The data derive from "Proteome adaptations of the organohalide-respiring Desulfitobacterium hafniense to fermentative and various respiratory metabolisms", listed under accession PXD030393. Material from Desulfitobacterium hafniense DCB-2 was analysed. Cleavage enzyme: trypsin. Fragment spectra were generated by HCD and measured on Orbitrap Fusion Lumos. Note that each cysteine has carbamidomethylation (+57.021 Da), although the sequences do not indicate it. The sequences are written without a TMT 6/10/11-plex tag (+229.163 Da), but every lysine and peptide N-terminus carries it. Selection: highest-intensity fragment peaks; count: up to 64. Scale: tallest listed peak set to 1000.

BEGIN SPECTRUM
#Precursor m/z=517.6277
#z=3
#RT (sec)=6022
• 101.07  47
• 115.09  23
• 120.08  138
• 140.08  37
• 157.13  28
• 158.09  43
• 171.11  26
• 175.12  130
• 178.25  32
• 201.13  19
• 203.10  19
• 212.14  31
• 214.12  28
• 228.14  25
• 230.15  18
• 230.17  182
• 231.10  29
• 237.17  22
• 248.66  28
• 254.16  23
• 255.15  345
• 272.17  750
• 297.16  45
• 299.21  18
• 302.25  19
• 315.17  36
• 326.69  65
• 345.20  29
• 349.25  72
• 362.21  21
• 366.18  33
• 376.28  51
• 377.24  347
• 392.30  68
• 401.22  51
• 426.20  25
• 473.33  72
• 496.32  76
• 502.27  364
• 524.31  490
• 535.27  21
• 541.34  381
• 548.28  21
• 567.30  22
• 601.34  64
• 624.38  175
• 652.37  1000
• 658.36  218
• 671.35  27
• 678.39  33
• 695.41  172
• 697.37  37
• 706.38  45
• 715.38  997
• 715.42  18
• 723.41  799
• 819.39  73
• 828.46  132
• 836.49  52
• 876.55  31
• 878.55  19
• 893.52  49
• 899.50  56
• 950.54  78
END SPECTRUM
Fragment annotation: y1+ at 175.12, y2+ at 272.17, y3+ at 401.22, y4+ at 502.27, y5+ at 601.34, y6+ at 658.36, y7+ at 715.38, y8+ at 828.46, y9+ at 899.50, b1+ at 377.24, b2+ at 524.31, b3+ at 652.37, b4+ at 723.41, b5+ at 836.49, b6+ at 893.52, b7+ at 950.54, y1-NH3+ at 158.09, y2-H2O+ at 254.16, y2-NH3+ at 255.15, y7-H2O+ at 697.37, b4-NH3+ at 706.38, a1+ at 349.25, a2+ at 496.32, a3+ at 624.38, a4+ at 695.41, LG internal at 171.11, VT internal at 201.13, TE-CO internal at 203.10, GGV internal at 214.12, LGG internal at 228.14, TE internal at 231.10, GGVT internal at 315.17, Q immonium at 101.07, F immonium at 120.08, tag ion at 230.17
Sequences that fit:
1) FFQALGGVTEPR	very strong
Modifications: only the fixed ones
Monoisotopic mass: 1549.8456 Da
Cleavages seen: 11 of 11
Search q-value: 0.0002
Protein: Trimethylamine-N-oxide reductase (Cytochrome c) (Dhaf_4918, B8G0H6)
Location: 118-129
Species: Desulfitobacterium hafniense
Precursor neutral mass: 1549.861 Da
Stretches of unproven order: none